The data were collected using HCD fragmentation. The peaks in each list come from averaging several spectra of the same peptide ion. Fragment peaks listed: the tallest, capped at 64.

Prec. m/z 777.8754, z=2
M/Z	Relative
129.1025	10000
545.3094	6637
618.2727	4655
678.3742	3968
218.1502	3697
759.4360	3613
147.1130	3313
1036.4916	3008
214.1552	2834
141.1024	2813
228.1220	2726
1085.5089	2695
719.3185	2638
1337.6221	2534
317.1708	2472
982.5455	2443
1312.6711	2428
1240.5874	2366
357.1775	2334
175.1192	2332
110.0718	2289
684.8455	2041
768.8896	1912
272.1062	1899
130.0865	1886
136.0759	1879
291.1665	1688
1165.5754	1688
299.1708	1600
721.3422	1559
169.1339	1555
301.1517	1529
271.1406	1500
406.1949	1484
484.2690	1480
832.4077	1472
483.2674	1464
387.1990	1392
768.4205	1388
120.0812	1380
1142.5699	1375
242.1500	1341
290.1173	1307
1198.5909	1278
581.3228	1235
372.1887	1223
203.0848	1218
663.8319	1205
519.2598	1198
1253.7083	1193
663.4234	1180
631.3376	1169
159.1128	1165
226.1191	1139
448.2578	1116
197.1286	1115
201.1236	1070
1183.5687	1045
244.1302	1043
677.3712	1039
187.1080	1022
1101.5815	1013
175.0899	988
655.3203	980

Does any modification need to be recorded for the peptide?
No, nothing to report.

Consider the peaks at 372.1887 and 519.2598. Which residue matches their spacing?
The interval measures 147.0711 and matches phenylalanine (F), residue mass 147.0684.

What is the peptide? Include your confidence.
ADKGFGFITPDDGSK
Est. probability: 0.99

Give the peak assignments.
129.1025: y1-H2O
618.2727: y6
147.1130: y1
1036.4916: y10
719.3185: y7
1240.5874: y12
684.8455: y13++
130.0865: y1-NH3
291.1665: y3
301.1517: int DKG
406.1949: y4
832.4077: y8
120.0812: Imm-F
372.1887: b4
519.2598: b5
1183.5687: y11

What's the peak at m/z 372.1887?
The m/z 372.1887 peak is b4, meaning the first 4 residues (ADKG), charge 1+.

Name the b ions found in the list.
b4 and b5.

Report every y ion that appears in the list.
y1, y3, y4, y6, y7, y8, y10, y11, y12 and y13.